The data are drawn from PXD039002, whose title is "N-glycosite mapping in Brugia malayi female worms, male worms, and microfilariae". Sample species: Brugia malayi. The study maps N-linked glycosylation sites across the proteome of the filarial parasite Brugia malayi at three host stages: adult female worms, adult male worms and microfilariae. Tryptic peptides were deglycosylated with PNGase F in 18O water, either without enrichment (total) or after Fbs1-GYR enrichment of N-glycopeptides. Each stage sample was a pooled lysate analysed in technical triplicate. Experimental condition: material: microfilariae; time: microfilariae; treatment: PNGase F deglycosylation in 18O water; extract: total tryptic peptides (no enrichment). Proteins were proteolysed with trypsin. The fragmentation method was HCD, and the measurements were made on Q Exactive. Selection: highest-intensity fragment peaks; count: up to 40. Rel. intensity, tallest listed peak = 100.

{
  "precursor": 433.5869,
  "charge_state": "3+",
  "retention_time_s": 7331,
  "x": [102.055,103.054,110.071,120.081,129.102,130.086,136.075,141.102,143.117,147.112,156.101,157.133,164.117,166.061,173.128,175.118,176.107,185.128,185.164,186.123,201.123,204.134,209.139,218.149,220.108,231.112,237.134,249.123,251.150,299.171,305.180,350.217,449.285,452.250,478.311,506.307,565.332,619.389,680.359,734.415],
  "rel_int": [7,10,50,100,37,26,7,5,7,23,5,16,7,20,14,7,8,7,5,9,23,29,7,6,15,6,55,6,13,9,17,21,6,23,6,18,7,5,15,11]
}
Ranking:
#1 VHLVGLDIFTGK	likely
#2 VHLVGIDIFTGK	unlikely
Precursor neutral mass: 1297.739 Da
Annotated peaks under the best match: 110.071 [imm. H], 120.081 [imm. F], 129.102 [y1-H2O], 130.086 [y1-NH3], 147.112 [y1], 186.123 [y2-H2O], 204.134 [y2], 209.139 [a2], 231.112 [internal-FT-H2O], 237.134 [b2], 249.123 [internal-FT], 251.150 [internal-HL], 305.180 [y3], 350.217 [b3], 449.285 [b4], 452.250 [y4], 478.311 [a5], 506.307 [b5], 565.332 [y5], 619.389 [b6], 680.359 [y6], 734.415 [b7]